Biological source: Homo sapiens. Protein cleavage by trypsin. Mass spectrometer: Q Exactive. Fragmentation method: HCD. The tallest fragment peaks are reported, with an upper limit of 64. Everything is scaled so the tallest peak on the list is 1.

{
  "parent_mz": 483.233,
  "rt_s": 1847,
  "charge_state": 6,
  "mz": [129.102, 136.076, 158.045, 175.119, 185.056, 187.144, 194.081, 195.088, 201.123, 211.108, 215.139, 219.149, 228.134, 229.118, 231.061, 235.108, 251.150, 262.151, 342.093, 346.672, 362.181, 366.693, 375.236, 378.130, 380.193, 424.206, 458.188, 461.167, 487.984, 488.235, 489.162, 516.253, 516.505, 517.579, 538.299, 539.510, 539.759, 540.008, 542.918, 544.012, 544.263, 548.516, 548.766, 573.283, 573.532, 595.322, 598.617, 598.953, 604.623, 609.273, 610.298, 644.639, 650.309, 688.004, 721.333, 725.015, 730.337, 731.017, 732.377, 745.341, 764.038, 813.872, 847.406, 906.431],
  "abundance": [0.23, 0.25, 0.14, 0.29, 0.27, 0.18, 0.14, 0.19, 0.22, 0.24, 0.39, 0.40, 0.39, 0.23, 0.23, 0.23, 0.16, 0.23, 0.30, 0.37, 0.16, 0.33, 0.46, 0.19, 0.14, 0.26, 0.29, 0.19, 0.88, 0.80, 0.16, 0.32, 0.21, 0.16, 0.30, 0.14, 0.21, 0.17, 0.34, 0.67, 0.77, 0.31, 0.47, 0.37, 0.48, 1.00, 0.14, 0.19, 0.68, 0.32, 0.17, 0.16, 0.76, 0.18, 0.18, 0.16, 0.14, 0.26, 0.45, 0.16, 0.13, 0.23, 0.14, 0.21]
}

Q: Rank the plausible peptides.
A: VQDDFVEIHGKHNERQDDHGYISR [99%]

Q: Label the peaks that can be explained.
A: y1 = 175.12, y2 = 262.15, y3 = 375.24, y4 = 538.30, y5 = 595.32, y6 = 732.38, y6++ = 366.69, y7 = 847.41, y7++ = 424.21, y12++ = 745.34, y13++ = 813.87, y13+++ = 542.92, y15++ = 906.43, y15+++ = 604.62, y16+++ = 650.31, y17+++ = 688.00, y18+++ = 731.02, y19+++ = 764.04, b2 = 228.13, b4 = 458.19, b2-NH3 = 211.11, int(EIH-H2O) = 362.18, int(DDF) = 378.13, int(EIH) = 380.19, Imm-Y = 136.08